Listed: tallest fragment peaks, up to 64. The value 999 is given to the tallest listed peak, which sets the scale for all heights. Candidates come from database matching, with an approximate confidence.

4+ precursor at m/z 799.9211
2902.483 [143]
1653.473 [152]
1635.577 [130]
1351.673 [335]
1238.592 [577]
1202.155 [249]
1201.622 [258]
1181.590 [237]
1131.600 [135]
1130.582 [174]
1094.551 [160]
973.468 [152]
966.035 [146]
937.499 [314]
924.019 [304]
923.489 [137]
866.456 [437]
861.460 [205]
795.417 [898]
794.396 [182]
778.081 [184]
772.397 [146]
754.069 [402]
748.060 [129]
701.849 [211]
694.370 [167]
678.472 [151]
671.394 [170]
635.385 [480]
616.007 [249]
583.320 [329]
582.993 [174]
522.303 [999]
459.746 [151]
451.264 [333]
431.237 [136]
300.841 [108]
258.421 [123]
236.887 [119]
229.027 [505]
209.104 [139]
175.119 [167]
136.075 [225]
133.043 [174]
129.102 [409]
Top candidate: no confident match

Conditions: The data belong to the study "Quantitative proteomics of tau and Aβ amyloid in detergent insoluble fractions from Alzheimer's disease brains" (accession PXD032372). Material from Homo sapiens was analysed. Recorded for this sample: material: frontal cortex; clinical group: Alzheimer's disease. Proteins were digested with trypsin. The mass spectrometer used was Orbitrap Eclipse, with HCD as the fragmentation method.